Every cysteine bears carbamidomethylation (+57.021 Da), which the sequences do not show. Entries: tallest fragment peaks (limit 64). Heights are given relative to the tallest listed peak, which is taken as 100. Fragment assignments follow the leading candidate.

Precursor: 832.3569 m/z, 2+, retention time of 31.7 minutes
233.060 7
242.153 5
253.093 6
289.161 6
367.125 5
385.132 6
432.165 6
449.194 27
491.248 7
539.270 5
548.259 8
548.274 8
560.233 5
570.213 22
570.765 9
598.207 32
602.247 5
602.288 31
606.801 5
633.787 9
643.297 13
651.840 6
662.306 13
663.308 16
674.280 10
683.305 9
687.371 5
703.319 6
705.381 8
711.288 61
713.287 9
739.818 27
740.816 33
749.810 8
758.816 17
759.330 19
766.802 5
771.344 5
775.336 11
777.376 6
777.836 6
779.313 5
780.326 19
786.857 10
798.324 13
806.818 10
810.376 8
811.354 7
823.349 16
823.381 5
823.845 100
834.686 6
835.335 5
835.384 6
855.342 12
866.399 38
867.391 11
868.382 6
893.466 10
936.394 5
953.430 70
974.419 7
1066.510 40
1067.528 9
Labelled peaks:
- 289.16: y(2)
- 449.19: y(3)
- 548.26: y(4)
- 662.31: y(5)
- 866.40: y(7)
- 953.43: y(8)
- 1066.51: y(9)
- 602.29: y(10)(2+)
- 739.82: y(12)(2+)
- 775.34: y(13)(2+)
- 598.21: b(5)
- 711.29: b(6)
- 798.32: b(7)
- 855.34: b(8)
- 432.17: y(3)-17
- 936.39: y(8)-17
- 570.21: a(5)
- 823.35: parent-18(2+)
- 823.85: parent-17(2+)
- 253.09: int. DH
Leading candidate: NACDHLSGFNVCNR (0.99)
Mods: only the fixed ones
Share of listed intensity explained: 59%
Cleavages seen: 11 of 13
Stretches of unproven order: C3-D4, N13-R14

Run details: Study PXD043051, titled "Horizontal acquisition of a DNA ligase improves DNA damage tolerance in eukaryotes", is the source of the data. The specimen is from Adineta vaga. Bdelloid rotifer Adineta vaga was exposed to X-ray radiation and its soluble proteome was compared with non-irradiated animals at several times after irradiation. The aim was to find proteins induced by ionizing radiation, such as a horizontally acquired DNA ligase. Digestion: trypsin. Instrument of acquisition: timsTOF Pro.